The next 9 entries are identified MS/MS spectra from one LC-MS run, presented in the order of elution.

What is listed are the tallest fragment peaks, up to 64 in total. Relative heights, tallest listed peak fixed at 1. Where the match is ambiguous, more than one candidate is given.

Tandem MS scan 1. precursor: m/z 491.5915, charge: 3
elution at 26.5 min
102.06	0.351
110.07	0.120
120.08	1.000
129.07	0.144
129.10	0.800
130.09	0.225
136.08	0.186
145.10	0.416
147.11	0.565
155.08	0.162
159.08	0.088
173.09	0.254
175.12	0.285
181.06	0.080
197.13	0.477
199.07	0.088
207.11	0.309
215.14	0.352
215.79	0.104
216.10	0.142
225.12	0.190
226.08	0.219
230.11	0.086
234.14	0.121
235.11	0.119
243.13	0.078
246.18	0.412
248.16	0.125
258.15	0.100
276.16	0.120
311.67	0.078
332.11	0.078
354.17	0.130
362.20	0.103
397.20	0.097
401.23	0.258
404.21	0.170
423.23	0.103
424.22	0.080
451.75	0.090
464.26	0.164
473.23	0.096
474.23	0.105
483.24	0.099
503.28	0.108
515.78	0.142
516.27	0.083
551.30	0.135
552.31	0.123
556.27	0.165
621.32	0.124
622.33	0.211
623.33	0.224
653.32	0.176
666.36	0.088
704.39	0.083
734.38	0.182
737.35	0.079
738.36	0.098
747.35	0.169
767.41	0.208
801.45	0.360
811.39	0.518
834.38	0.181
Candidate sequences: {"ELEAGATPGKGTDVK": "very high, 99%"}
Fragment annotation: a1 (102.06), y1-H2O (129.10), y1-NH3 (130.09), y1 (147.11), a2 (215.14), b2-H2O (225.12), int. GAT (230.11), b2 (243.13), y2 (246.18), b3-H2O (354.17), y8^2 (401.23), y9^2 (451.75), y11^2 (515.78), y12^2 (551.30), int. PGKGTD (556.27), y7 (704.39), y8 (801.45)

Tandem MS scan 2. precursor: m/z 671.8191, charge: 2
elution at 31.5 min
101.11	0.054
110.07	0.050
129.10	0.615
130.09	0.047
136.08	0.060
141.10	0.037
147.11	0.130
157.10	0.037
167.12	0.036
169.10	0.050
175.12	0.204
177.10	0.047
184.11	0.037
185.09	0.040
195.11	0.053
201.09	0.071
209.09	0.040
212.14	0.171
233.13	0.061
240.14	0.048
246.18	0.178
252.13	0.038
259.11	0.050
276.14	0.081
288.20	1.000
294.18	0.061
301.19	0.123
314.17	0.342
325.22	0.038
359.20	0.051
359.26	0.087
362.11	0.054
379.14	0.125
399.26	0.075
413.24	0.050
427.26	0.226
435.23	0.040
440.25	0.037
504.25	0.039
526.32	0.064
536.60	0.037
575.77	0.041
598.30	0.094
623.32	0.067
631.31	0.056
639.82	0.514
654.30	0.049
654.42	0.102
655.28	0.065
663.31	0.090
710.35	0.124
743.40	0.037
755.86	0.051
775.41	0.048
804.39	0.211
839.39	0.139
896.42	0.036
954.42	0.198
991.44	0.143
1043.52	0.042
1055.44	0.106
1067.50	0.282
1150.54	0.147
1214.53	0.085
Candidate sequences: {"KM(ox)IDESGYDIR": "very high, 99%"}
Fragment annotation: a1 (101.11), Y immonium (136.08), y1 (175.12), b2-CH4SO (212.14), b2-NH3 (259.11), b2 (276.14), y2 (288.20), b3-CH4SO (325.22), b4-CH4SO (440.25), b4 (504.25), y5 (623.32), p-CH4SO^2 (639.82), p-NH3^2 (663.31), y6 (710.35), y7 (839.39), y8 (954.42), b9-CH4SO (991.44), b9 (1055.44), y9 (1067.50), y10-CH4SO (1150.54), y10 (1214.53)

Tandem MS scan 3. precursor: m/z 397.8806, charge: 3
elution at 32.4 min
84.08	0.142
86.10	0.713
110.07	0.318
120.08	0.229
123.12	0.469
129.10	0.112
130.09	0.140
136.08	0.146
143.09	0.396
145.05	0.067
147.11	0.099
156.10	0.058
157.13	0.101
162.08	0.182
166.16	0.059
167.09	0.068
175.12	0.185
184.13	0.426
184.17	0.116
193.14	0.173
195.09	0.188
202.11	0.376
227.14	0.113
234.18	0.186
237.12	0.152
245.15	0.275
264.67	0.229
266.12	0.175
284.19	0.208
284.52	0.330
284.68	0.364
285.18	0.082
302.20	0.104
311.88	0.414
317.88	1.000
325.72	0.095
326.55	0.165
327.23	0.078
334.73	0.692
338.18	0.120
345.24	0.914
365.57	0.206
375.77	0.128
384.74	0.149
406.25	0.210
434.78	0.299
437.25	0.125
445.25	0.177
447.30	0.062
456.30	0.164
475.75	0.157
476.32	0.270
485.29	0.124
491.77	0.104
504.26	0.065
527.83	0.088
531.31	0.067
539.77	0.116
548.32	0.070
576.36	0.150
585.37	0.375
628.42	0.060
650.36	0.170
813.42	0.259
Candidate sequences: {"LAGHYNVVYR": "very high, 99%"}
Fragment annotation: L/I immonium (86.10), H immonium (110.07), Y immonium (136.08), a2 (157.13), y1 (175.12), y2 (338.18), y3 (437.25), y7^2 (475.75), y8^2 (504.26), y9^2 (539.77), y5 (650.36), y6 (813.42)

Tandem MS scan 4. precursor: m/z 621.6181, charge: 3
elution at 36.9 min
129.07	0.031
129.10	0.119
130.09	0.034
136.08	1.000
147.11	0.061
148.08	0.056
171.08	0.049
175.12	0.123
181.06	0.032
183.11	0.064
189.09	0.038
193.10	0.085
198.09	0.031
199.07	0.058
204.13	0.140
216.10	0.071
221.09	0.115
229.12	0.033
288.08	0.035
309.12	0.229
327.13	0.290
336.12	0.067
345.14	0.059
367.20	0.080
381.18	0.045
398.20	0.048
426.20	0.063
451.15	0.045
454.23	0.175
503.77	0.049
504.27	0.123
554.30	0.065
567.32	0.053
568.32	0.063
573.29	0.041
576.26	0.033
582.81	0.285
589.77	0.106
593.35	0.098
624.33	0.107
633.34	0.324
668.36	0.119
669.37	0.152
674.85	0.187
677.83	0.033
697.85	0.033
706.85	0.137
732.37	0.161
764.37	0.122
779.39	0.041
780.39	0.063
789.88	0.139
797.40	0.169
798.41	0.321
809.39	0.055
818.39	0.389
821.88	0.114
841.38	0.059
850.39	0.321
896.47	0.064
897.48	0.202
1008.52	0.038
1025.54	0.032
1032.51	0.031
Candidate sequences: {"YGDDM(ox)TGTTTTLC(cam)VRR": "very high, 99%"}
Fragment annotation: Y immonium (136.08), y1 (175.12), a2 (193.10), b2 (221.09), int. GDD (288.08), b3 (336.12), b4 (451.15), y8^2 (503.77), y9^2 (554.30), y4-NH3 (573.29), y10^2 (582.81), y11-H2O^2 (624.33), y11^2 (633.34), y12-CH4SO^2 (674.85), y12-H2O^2 (697.85), y12^2 (706.85), y13-CH4SO^2 (732.37), y13^2 (764.37), y14-CH4SO^2 (789.88), y15-CH4SO^2 (818.39), y14^2 (821.88), y15-H2O^2 (841.38), y15^2 (850.39)

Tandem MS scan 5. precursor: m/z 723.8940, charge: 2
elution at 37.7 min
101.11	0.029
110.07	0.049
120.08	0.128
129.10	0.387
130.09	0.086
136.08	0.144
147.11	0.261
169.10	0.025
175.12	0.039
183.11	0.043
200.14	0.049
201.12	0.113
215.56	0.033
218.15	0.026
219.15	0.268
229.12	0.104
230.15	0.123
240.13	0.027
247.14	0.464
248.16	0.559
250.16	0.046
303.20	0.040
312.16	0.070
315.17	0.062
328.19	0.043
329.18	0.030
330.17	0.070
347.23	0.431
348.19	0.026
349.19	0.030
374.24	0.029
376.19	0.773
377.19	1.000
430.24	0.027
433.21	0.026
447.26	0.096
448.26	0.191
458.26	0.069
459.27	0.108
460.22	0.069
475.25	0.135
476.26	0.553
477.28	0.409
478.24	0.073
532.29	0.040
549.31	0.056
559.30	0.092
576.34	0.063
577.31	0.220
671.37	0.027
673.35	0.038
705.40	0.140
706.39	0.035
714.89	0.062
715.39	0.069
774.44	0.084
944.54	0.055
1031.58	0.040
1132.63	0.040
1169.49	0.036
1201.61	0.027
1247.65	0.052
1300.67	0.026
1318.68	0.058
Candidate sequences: {"KADTSGIGLETAGVK": "high, 90%"}
Fragment annotation: a1 (101.11), y1-H2O (129.10), y1-NH3 (130.09), y1 (147.11), b2-NH3 (183.11), b2 (200.14), y3 (303.20), b3 (315.17), y4 (374.24), y5-NH3 (458.26), b10-NH3^2 (478.24), b7 (673.35), p-H2O^2 (714.89), p-NH3^2 (715.39), y8 (774.44), y10 (944.54), y11 (1031.58), y12 (1132.63), b13 (1201.61), y13 (1247.65), b14 (1300.67), y14 (1318.68)

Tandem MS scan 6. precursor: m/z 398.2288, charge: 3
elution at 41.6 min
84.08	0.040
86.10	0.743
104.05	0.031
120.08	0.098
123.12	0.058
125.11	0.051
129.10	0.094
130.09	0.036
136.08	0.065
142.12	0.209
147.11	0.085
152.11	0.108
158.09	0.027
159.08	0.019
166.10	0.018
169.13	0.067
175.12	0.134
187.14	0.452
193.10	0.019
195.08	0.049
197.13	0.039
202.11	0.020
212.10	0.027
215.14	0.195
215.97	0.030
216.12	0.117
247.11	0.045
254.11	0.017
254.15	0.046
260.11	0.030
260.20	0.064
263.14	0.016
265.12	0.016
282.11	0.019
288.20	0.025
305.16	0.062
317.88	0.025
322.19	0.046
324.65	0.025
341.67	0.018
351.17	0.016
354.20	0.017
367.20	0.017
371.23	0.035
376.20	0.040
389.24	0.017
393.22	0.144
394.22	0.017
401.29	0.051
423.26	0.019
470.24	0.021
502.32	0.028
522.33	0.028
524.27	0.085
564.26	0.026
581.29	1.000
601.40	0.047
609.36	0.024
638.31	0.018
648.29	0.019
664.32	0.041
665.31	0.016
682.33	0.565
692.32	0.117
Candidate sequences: {"FKPNPSVYLK": "very high, 99%"}
Fragment annotation: K-NH3 immonium (84.08), L/I immonium (86.10), F immonium (120.08), y1-H2O (129.10), y1-NH3 (130.09), Y immonium (136.08), y1 (147.11), y2 (260.20), y3 (423.26), b4-NH3 (470.24), y4 (522.33), y5 (609.36)

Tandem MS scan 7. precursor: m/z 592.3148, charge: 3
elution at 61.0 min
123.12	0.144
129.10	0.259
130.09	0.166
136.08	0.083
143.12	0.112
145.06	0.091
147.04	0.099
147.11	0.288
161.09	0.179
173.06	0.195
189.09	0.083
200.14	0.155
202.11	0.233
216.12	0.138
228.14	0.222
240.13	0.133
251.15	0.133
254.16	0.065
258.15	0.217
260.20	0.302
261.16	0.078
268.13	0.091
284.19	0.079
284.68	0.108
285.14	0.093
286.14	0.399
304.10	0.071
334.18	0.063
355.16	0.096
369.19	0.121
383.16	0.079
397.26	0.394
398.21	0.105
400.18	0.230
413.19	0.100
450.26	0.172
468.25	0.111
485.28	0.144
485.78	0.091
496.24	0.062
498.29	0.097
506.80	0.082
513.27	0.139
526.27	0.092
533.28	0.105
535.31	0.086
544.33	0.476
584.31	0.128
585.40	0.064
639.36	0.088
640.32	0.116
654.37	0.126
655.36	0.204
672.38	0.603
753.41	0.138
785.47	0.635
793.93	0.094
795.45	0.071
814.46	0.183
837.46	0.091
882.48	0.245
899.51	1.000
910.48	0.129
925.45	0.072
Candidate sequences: {"TSGDMILDKPLTEIGGK": "high, 90%"}
Fragment annotation: y1-H2O (129.10), y1-NH3 (130.09), y1 (147.11), a2 (161.09), b2 (189.09), y3 (261.16), y15^2 (793.93), y8 (814.46)
Another precursor seems to contribute: DGLNLQFHLK, 2+, precursor 592.82. Ions: b2 (173.06), y2 (260.20), b3 (286.14), y3 (397.26), b4 (400.18), b5 (513.27), y4 (544.33), y5 (672.38), y6 (785.47), y7 (899.51), b8 (925.45)

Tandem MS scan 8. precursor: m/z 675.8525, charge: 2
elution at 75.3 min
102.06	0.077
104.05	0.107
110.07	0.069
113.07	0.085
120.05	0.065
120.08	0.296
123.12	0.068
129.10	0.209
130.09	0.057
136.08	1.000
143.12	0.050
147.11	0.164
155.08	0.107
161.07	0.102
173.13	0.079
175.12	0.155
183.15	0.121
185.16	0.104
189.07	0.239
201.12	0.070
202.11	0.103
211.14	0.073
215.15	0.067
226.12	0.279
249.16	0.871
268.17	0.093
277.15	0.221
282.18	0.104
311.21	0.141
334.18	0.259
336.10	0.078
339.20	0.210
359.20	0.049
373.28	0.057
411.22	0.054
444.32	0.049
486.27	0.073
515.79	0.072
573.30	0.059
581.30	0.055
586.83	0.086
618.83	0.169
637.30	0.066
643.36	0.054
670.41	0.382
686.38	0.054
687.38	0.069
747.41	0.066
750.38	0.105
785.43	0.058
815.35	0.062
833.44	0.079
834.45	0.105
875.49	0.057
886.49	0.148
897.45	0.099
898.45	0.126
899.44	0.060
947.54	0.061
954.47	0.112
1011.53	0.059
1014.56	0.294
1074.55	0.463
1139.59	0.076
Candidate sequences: {"YLGMTDPEALLK": "very high, 99%"}
Fragment annotation: E immonium (102.06), M immonium (104.05), y1-H2O (129.10), y1-NH3 (130.09), Y immonium (136.08), y1 (147.11), int. GM-CO (161.07), int. GM (189.07), a2 (249.16), b2 (277.15), b3 (334.18), y3 (373.28), int. PEAL (411.22), y4 (444.32), y6 (670.41), y8 (886.49), y10 (1074.55)

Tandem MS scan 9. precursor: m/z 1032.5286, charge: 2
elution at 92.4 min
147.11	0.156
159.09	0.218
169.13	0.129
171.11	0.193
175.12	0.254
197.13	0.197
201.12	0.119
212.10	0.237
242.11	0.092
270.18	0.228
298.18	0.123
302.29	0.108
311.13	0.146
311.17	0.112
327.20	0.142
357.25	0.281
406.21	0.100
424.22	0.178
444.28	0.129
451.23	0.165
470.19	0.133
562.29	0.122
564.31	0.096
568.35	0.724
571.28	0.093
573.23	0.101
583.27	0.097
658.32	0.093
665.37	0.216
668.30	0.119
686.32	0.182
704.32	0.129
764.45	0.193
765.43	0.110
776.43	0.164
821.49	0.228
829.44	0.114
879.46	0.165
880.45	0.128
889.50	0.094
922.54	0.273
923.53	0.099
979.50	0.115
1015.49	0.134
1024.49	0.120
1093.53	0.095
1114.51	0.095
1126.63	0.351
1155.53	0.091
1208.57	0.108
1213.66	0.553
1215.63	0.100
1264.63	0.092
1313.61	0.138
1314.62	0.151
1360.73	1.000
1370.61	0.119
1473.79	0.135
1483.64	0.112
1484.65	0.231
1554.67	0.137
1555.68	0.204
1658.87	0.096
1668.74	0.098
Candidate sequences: {"FDSGPSIFSGFTGPVPNPLK": "very high, 99%"}
Fragment annotation: y1 (147.11), int. SGP (242.11), int. PSI (298.18), int. VPN (311.17), y3 (357.25), y5 (568.35), b6-H2O (573.23), b7-H2O (686.32), b7 (704.32), y8 (821.49), y9 (922.54), y11 (1126.63), y12 (1213.66), y13 (1360.73)

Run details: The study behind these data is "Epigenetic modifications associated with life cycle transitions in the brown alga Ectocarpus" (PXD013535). The sample derives from Ectocarpus siliculosus. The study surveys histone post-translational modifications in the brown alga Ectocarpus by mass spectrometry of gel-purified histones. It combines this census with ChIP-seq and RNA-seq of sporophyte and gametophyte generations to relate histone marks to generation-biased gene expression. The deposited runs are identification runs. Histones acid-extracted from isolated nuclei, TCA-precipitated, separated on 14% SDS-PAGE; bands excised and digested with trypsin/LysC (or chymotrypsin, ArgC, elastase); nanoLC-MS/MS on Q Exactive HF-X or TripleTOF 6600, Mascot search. The sample: strain: Ec32; material: histones from isolated nuclei; extract: acid-extracted histones, SDS-PAGE gel band, protease digest. Peptides were generated by digestion with trypsin. Setup: Q Exactive HF-X, HCD.